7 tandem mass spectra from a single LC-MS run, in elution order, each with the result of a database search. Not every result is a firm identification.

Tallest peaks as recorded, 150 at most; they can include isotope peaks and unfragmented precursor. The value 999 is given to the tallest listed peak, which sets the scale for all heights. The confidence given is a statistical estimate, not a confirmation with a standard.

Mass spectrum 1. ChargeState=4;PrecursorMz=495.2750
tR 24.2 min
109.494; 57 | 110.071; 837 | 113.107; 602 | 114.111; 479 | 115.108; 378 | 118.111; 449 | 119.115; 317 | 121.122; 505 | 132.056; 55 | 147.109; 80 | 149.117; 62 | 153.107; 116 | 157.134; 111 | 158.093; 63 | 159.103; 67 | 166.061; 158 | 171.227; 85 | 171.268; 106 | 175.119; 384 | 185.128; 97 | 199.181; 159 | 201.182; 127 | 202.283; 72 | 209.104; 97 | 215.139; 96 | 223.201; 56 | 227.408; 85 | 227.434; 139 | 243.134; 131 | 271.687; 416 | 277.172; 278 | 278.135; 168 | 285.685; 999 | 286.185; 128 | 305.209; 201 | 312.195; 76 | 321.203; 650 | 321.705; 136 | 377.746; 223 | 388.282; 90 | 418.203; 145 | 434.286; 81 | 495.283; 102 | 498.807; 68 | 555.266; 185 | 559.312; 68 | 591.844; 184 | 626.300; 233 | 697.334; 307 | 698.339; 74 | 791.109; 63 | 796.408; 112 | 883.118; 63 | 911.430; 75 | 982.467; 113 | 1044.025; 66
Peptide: (itraq8)-KHALLEADVAAHQDR, 99%
Labelled peaks: 285.685 is b2++; 110.071 is H immonium; 321.203 is b3++; 113.107 is reporter ion; 121.122 is reporter ion; 114.111 is reporter ion; 118.111 is reporter ion; 175.119 is y1+; 115.108 is reporter ion; 119.115 is reporter ion; 697.334 is y6+; 277.172 is b2-NH3++; 626.300 is y5+; 377.746 is b4++; 555.266 is y4+; 591.844 is b8++; 278.135 is y4++; 418.203 is y3+; 321.705 is b3++ isotope; 243.134 is internal LE; 286.185 is b2++ isotope; 982.467 is y9+; 796.408 is y7+; 157.134 is internal AL-CO; 185.128 is internal AL; 209.104 is internal HA; 215.139 is internal LE-CO; 434.286 is b5++; 312.195 is b3-H2O++; 911.430 is y8+; 698.339 is y6+ isotope; 498.807 is b6++; 158.093 is y1-NH3+

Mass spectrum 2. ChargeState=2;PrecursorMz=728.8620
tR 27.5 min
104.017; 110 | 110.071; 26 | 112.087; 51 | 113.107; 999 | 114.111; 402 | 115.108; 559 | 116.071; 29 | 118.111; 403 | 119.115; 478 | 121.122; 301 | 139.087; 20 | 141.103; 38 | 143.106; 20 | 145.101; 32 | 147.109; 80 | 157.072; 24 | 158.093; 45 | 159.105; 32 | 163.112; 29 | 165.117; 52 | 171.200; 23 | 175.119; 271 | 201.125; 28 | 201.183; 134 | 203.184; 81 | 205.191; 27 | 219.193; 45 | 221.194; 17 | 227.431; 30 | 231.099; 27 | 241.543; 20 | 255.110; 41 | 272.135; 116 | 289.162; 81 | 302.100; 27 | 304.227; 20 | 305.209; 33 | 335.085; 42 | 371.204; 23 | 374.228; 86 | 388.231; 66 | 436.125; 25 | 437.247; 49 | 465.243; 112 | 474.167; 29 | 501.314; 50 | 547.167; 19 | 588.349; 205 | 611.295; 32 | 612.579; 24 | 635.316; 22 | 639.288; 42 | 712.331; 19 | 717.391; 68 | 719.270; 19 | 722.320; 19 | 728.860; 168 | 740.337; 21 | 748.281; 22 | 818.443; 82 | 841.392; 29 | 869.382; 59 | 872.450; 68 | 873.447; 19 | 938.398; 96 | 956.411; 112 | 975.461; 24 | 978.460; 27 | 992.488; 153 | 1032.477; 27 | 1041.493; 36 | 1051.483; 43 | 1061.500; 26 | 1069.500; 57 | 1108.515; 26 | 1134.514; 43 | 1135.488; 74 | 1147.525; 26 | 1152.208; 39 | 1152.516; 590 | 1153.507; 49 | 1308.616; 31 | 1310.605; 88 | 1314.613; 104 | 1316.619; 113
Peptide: (itraq8)-C(cam)C(pam)TESLVNR, 90%
Labelled peaks: 113.107 is reporter ion; 115.108 is reporter ion; 119.115 is reporter ion; 118.111 is reporter ion; 114.111 is reporter ion; 121.122 is reporter ion; 175.119 is y1+; 588.349 is y5+; 728.860 is prec++; 992.488 is y8+; 272.135 is y2-NH3+; 465.243 is b1+; 956.411 is b5+; 938.398 is b5-H2O+; 818.443 is y7+; 289.162 is y2+; 717.391 is y6+; 388.231 is y3+; 869.382 is b4+; 1069.500 is b6+; 112.087 is R-NH3 immonium; 501.314 is y4+; 437.247 is a1+; 158.093 is y1-NH3+; 1051.483 is b6-H2O+; 639.288 is b2+; 611.295 is a2+; 841.392 is a4+; 201.125 is internal SL; 231.099 is internal TE; 975.461 is y8-NH3+; 371.204 is y3-NH3+; 740.337 is b3+; 722.320 is b3-H2O+

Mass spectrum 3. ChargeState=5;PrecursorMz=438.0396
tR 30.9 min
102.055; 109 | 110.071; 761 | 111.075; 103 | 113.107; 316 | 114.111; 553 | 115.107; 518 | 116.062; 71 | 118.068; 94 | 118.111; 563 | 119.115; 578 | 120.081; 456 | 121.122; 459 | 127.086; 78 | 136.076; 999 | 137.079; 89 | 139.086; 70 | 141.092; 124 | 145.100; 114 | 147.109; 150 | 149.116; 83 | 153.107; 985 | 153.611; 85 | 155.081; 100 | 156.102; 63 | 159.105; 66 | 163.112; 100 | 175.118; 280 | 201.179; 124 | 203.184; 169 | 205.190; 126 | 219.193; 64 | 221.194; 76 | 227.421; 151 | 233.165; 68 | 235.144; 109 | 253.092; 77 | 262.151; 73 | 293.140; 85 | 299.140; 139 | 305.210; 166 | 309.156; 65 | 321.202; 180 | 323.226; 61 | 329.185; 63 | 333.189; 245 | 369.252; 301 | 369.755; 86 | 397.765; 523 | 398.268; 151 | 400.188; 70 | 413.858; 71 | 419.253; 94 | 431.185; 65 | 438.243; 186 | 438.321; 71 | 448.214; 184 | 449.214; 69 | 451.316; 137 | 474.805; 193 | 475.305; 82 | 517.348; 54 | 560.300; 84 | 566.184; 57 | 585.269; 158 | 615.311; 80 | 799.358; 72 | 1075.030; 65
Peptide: (itraq8)-K(itraq8)GPGLYYVDHN(deam)GTR, 99%
Labelled peaks: 136.076 is Y immonium; 110.071 is H immonium; 119.115 is reporter ion; 118.111 is reporter ion; 114.111 is reporter ion; 397.765 is b2++; 115.107 is reporter ion; 121.122 is reporter ion; 113.107 is reporter ion; 369.252 is b1++; 175.118 is y1+; 333.189 is y3+; 474.805 is b4++; 448.214 is y4+; 305.210 is intact tag; 585.269 is y5+; 398.268 is b2++ isotope; 111.075 is H immonium isotope; 155.081 is internal GP; 137.079 is Y immonium isotope; 369.755 is b1++ isotope; 293.140 is y5++; 475.305 is b4++ isotope; 127.086 is internal GP-CO; 253.092 is internal DH; 799.358 is y7+; 400.188 is y7++; 449.214 is y4+ isotope; 431.185 is y4-NH3+

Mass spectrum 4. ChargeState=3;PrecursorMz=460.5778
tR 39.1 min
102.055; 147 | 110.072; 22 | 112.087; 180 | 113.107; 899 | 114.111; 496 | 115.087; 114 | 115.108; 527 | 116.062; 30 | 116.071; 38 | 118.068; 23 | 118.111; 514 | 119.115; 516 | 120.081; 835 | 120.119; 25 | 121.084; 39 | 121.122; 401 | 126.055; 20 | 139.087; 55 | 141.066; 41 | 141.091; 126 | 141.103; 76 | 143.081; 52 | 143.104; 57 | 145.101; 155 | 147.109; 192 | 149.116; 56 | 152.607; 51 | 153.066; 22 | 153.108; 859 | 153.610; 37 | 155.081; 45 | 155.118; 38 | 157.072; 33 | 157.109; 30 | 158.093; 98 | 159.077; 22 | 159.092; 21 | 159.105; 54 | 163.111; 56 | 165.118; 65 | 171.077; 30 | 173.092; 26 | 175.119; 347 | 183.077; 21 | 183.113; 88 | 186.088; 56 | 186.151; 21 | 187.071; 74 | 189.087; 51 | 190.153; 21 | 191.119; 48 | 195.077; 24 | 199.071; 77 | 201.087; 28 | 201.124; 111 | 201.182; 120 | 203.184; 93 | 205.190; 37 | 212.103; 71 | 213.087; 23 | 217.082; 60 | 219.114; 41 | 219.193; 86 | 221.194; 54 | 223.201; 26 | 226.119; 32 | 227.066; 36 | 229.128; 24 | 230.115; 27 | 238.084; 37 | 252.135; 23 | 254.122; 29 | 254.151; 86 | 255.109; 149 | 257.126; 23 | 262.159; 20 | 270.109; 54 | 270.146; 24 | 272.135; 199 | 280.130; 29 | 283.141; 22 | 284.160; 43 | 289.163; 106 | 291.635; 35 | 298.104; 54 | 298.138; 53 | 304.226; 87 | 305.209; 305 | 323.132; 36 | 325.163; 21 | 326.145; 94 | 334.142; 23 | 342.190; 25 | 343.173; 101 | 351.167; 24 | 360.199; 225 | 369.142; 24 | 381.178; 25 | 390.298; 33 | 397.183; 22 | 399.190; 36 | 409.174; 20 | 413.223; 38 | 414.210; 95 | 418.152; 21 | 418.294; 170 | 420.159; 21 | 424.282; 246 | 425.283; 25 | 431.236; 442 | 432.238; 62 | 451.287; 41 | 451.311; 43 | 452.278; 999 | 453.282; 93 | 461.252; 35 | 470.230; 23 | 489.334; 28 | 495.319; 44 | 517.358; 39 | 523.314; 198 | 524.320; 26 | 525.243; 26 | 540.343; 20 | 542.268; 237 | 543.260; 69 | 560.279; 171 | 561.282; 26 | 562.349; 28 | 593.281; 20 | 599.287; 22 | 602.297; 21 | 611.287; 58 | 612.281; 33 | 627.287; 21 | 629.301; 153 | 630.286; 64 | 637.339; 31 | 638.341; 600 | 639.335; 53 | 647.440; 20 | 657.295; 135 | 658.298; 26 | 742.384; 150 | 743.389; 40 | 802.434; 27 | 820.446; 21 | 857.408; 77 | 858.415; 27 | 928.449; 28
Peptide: (itraq8)-FADLS(-h2o)EAANR, 85%
Labelled peaks: 452.278 is b1+; 113.107 is reporter ion; 638.341 is b3+; 115.108 is reporter ion; 119.115 is reporter ion; 118.111 is reporter ion; 114.111 is reporter ion; 431.236 is y4+; 121.122 is reporter ion; 175.119 is y1+; 424.282 is a1+; 542.268 is y5-H2O+; 360.199 is y3+; 272.135 is y2-NH3+; 523.314 is b2+; 112.087 is R-NH3 immonium; 560.279 is y5+; 629.301 is y6+; 742.384 is y7+; 102.055 is E immonium; 115.087 is internal AA-CO; 289.163 is y2+; 343.173 is y3-NH3+; 158.093 is y1-NH3+; 414.210 is y4-NH3+; 453.282 is b1+ isotope; 183.113 is internal LS(-h2o); 199.071 is internal S(-h2o)E; 857.408 is y8+; 187.071 is internal AD; 432.238 is y4+ isotope; 611.287 is y6-H2O+; 186.088 is internal AN; 270.109 is internal S(-h2o)EA; 298.138 is internal DLS(-h2o); 143.081 is internal AA; 495.319 is a2+; 743.389 is y7+ isotope; 413.223 is y4-H2O+; 155.118 is internal LS(-h2o)-CO; 171.077 is internal S(-h2o)E-CO; 157.109 is y1-H2O+; 280.130 is internal DLS(-h2o)-H2O; 201.087 is internal EA; 928.449 is y9+; 858.415 is y8+ isotope; 802.434 is b5-H2O+; 561.282 is y5+ isotope; 524.320 is b2+ isotope; 173.092 is internal EA-CO; 120.119 is reporter ion; 342.190 is y3-H2O+; 425.283 is a1+ isotope; 257.126 is internal AAN; 159.077 is internal AD-CO; 820.446 is b5+; 183.077 is internal EA-H2O

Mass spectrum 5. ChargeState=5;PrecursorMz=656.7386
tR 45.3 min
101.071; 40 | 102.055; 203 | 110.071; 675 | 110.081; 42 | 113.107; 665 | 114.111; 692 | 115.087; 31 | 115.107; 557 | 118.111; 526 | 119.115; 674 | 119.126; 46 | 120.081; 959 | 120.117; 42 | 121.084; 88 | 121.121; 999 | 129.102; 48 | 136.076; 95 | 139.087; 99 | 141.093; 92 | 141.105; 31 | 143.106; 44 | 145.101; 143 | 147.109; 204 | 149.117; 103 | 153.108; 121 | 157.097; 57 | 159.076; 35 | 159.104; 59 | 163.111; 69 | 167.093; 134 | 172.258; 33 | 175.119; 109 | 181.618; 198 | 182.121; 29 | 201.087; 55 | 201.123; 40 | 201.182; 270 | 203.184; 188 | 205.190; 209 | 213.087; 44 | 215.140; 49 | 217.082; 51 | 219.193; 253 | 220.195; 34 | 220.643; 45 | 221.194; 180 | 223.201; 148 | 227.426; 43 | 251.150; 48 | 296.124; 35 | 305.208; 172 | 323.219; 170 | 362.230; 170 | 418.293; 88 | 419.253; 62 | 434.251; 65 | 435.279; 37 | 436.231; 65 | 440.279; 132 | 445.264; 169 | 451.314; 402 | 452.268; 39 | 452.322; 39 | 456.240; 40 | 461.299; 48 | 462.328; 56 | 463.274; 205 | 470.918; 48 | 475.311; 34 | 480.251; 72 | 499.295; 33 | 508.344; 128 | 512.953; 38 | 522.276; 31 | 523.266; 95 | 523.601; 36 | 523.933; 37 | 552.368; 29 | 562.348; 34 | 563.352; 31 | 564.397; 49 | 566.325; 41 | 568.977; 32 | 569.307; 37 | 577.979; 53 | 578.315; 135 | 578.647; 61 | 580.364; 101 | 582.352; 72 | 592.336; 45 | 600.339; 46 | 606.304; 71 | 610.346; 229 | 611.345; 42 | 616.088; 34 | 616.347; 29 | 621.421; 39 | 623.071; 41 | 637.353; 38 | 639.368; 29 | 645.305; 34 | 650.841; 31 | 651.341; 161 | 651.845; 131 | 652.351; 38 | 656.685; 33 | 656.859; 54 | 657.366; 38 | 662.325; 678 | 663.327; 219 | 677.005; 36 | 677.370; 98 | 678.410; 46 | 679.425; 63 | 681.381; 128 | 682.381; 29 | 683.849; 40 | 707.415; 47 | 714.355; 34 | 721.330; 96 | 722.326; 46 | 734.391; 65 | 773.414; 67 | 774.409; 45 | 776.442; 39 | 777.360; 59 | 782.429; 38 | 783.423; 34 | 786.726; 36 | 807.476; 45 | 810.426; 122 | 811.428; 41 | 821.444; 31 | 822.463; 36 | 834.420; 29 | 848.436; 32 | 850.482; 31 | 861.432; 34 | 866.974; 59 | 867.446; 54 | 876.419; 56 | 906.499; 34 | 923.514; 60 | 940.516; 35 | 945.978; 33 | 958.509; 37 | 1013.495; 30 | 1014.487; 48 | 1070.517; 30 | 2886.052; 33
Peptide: (itraq8)-GTFAELSELHC(cam)D(cam)K(itraq8)LHVDPENFR, 20%; alternatively (itraq8)-GTFAELSELH(cam)C(cam)DK(itraq8)LHVDPENFR, 20%; alternatively (itraq8)-GTFAELSELHC(cam)DK(itraq8)LH(cam)VDPENFR, 20%; alternatively (itraq8)-GTFAELSE(cam)LHC(cam)DK(itraq8)LHVDPENFR, 10%
Labelled peaks (best match): 121.121 is reporter ion; 114.111 is reporter ion; 662.325 is y5+; 110.071 is H immonium; 119.115 is reporter ion; 113.107 is reporter ion; 115.107 is reporter ion; 118.111 is reporter ion; 610.346 is b3+; 663.327 is y5+ isotope; 463.274 is b2+; 102.055 is E immonium; 362.230 is b1+; 445.264 is b2-H2O+; 681.381 is b4+; 810.426 is b5+; 175.119 is y1+; 582.352 is a3+; 436.231 is y3+; 923.514 is b6+; 777.360 is y6+; 876.419 is y7+; 1014.487 is y13++; 592.336 is b3-H2O+; 611.345 is b3+ isotope; 120.117 is reporter ion; 811.428 is b5+ isotope; 782.429 is a5+; 435.279 is a2+; 645.305 is y5-NH3+; 714.355 is y14+++; 945.978 is y12++; 1013.495 is y8+; 682.381 is b4+ isotope

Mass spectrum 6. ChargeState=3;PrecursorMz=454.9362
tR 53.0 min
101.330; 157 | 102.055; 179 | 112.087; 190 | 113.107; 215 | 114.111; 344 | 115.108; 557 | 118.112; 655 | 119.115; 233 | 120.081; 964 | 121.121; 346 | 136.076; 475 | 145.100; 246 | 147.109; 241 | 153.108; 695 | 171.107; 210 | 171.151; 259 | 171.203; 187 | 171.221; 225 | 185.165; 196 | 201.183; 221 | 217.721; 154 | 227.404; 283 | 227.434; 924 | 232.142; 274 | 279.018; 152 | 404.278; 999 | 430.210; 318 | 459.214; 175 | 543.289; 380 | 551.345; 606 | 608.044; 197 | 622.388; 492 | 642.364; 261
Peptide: (itraq8)-VFAVVIT(-h2o)DGR, 60%; alternatively (itraq8)-VFAVVITD(-h2o)GR, 30%
Labelled peaks (best match): 404.278 is b1+; 118.112 is reporter ion; 551.345 is b2+; 115.108 is reporter ion; 622.388 is b3+; 543.289 is y5+; 121.121 is reporter ion; 114.111 is reporter ion; 430.210 is y4+; 232.142 is y2+; 642.364 is y6+; 119.115 is reporter ion; 113.107 is reporter ion; 112.087 is R-NH3 immonium

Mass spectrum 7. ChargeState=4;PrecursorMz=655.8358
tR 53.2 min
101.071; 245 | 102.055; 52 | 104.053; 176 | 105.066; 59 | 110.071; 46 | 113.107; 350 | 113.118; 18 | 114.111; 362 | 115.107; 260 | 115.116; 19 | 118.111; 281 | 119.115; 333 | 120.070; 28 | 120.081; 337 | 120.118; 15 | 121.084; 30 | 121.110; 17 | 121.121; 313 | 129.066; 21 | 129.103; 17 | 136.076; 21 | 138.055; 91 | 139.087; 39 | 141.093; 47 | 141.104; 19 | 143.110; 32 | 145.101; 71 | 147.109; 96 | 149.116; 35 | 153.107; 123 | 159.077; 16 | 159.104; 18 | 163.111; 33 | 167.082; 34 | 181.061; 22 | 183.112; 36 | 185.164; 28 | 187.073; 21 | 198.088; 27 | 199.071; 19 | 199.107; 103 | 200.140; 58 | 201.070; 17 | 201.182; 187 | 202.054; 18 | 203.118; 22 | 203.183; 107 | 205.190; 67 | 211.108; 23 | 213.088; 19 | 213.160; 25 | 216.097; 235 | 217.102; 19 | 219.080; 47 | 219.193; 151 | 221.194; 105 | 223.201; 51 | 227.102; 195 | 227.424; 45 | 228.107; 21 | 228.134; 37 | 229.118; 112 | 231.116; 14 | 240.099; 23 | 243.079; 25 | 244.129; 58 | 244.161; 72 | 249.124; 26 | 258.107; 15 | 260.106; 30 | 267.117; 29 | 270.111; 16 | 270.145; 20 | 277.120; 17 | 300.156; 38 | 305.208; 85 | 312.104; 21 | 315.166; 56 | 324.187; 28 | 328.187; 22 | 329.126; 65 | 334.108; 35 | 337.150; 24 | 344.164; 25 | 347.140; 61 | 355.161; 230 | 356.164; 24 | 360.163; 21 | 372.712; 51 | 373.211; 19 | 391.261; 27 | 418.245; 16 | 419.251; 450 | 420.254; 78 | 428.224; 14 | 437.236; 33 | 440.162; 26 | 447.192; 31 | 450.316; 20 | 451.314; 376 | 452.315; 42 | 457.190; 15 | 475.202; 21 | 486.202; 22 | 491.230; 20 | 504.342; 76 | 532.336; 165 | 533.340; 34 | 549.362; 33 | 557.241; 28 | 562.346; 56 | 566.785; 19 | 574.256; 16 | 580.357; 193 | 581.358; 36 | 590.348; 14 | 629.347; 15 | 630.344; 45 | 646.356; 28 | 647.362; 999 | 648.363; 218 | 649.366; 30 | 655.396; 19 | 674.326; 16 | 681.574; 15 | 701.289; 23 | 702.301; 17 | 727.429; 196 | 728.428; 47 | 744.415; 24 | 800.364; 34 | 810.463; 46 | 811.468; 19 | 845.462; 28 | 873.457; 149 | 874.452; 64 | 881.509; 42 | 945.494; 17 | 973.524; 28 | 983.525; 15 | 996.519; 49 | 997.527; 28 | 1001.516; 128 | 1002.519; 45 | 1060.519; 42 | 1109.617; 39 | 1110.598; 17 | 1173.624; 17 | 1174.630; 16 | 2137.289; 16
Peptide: (itraq8)-NLDPEQMSQVLDAM(ox)FEK(itraq8) at M+1, 95%
Labelled peaks: 647.362 is b3+; 419.251 is b1+; 451.314 is y1+; 114.111 is reporter ion; 113.107 is reporter ion; 119.115 is reporter ion; 121.121 is reporter ion; 118.111 is reporter ion; 115.107 is reporter ion; 101.071 is Q immonium; 216.097 is internal SQ; 355.161 is internal PEQ; 648.363 is b3+ isotope; 727.429 is y3+; 227.102 is internal PE; 580.357 is y2+; 104.053 is M immonium; 532.336 is b2+; 873.457 is b5+; 1001.516 is b6+; 229.118 is internal LD; 199.107 is internal PE-CO; 305.208 is intact tag; 420.254 is b1+ isotope; 504.342 is a2+; 874.452 is b5+ isotope; 200.140 is internal QV-CO; 562.346 is y2-H2O+; 315.166 is internal SQV; 102.055 is E immonium; 996.519 is y6-CH4SO+; 728.428 is y3+ isotope; 219.080 is internal MS; 810.463 is y4-CH4SO+; 1002.519 is b6+ isotope; 452.315 is y1+ isotope; 1060.519 is y6+; 228.134 is internal QV; 581.358 is y2+ isotope; 533.340 is b2+ isotope; 260.106 is internal QM; 649.366 is b3+ 2nd isotope; 845.462 is a5+; 185.164 is internal VL-CO; 973.524 is a6+; 997.527 is y6-CH4SO+ isotope; 391.261 is a1+; 213.160 is internal VL; 744.415 is b4+; 337.150 is internal PEQ-H2O; 356.164 is internal PEQ isotope; 701.289 is internal PEQMSQ; 486.202 is internal PEQM; 328.187 is internal VLD; 228.107 is internal PE isotope; 811.468 is y4-CH4SO+ isotope; 217.102 is internal SQ isotope; 115.116 is reporter ion; 113.118 is reporter ion; 945.494 is y5+; 121.110 is reporter ion; 258.107 is internal EQ; 120.118 is reporter ion; 629.347 is b3-H2O+

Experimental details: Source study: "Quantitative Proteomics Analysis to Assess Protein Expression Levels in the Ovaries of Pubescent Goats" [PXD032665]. The sample was taken from Capra hircus. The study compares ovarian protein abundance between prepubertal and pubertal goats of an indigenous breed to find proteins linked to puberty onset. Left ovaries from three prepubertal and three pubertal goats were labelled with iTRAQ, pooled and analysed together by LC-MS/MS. Conditions of this sample: strain: Anhui white goat; material: ovary; itraq mix: prepubertal and pubertal ovaries. The proteins had been digested by trypsin. Instrument for these spectra: Q Exactive HF.